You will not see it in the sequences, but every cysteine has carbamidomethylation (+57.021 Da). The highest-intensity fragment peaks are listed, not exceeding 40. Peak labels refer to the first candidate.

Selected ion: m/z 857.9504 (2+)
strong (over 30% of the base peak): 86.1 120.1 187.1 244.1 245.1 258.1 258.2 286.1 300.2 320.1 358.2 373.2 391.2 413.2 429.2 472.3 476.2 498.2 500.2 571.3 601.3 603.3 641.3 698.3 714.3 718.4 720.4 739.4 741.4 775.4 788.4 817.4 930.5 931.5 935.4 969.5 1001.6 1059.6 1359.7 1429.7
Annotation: 601.3 [y5], 714.3 [y6 +L], 1429.7 [y13], 286.1 [b2 +ER], 500.2 [b4 +LT], 571.3 [b5 +A], 1001.6 [b9], 258.1 [a2], 472.3 [a4], 86.1 [immonium L/I]
Proposed sequence: ERLTAEDDALNQIAR (90%)
Mass error: +12.6 ppm
Explained intensity: 32%
From protein: Isoform 4 of Leucine-rich repeat flightless-interacting protein 1 (LRRFIP1, Q32MZ4-4)
Residues whose order the peaks leave open: E1-R2, L3-T4, E6-A9, N11-R15

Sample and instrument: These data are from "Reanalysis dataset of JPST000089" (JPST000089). Taxon: Homo sapiens. Conditions of this sample: strain: TIG-120; material: dermal fibroblast cells. Digestion of the proteins employed trypsin. Spectrometer: TripleTOF 5600. Low-resolution MS/MS; allow 0.5 m/z on fragment masses.